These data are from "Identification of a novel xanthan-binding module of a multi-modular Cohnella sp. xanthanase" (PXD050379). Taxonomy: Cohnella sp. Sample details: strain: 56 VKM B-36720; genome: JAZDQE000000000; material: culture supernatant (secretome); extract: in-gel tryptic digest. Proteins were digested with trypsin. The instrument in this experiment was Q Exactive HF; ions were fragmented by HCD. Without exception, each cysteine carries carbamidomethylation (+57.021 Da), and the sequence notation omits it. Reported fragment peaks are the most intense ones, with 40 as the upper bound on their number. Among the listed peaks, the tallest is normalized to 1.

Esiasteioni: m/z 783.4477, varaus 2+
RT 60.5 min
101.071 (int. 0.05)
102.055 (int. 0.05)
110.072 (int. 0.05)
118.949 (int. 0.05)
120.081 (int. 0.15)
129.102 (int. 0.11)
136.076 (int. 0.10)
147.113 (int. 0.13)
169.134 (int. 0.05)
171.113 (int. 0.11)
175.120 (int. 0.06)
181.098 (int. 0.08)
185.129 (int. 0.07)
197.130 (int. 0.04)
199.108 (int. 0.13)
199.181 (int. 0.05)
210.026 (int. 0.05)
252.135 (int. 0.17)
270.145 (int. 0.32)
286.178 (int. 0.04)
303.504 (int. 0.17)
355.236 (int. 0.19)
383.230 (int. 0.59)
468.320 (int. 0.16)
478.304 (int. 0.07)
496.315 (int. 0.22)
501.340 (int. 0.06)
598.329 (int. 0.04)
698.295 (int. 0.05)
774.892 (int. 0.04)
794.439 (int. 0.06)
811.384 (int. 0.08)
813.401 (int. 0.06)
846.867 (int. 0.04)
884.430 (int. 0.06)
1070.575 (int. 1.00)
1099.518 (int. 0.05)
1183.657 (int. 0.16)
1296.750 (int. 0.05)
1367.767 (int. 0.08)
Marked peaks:
y1 +K 147.113
y4 +QIL 501.340
y9 1070.575
y10 +L 1183.657
y11 +L 1296.750
y12 +A 1367.767
b2 +PT 199.108
b3 +A 270.145
b4 +L 383.230
b5 +L 496.315
y1-H2O 129.102
b2-H2O 181.098
b3-H2O 252.135
b5-H2O 478.304
a2 171.113
a4 355.236
a5 468.320
AL internal 185.129
TAL internal 286.178
imm Q 101.071
imm E 102.055
Proposed sequence: PTALLPEEVDQILK
Conf.: 90%
PTMs: none | Chemical formula: C71H120N16O23 | Precursor error: +6.1 ppm | Matched intensity: 76% | Cleavages seen: 6 of 13 | Protein match: Transcription termination/antitermination protein NusG (nusG, A0ABT6TBY9) | Position in protein: 98-111 | Stretches of unproven order: P1-T2, P6-D10, Q11-L13